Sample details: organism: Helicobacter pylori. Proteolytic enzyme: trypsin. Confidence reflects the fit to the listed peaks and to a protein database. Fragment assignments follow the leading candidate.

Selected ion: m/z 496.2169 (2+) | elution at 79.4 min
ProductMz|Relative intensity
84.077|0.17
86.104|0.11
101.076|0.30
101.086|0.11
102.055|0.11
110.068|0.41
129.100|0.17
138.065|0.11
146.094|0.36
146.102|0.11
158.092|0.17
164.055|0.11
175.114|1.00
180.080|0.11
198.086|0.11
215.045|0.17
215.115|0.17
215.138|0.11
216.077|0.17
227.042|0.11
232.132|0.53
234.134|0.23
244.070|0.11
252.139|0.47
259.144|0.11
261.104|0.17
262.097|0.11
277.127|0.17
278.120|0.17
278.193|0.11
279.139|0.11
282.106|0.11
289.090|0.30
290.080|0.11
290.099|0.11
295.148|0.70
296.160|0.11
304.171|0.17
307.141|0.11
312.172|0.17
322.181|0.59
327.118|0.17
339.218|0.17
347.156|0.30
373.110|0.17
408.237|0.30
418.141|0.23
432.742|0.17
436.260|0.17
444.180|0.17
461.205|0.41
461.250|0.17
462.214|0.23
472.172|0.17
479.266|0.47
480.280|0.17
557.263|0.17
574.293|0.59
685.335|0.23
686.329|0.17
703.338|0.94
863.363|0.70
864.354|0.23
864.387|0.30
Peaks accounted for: imm. E at 102.055, y(1)-NH3+ at 158.092, y(1)+ at 175.114, y(2)-NH3+ at 215.115, y(2)+ at 232.132, a(2)+ at 261.104, y(5)-NH3++ at 279.139, b(2)+ at 289.090, int C[Carbamidomethyl]E at 290.080, b(2)+ 13C at 290.099, y(3)+ at 347.156, b(3)+ at 418.141, y(4)-NH3+ at 444.180, y(4)+ at 461.205, y(4)+ 13C at 462.214, y(5)-NH3+ at 557.263, y(5)+ at 574.293, y(6)-H2O+ at 685.335, y(6)-NH3+ at 686.329, y(6)+ at 703.338, y(7)+ at 863.363, y(7)+ 13C at 864.354
Leading candidate: [Carbamidomethyl]-AC[Carbamidomethyl]ELNDGR
Estimated probability: 90%
Not ruled out: -
Elemental formula: C37H62N14O16S
Theoretical neutral mass: 990.4189 Da
Mass error: +0.4 ppm
Intensity explained: 45%
Backbone bonds with an ion: 7 of 7
Observed mass: 990.419 Da
Order not fixed by the main ion series: none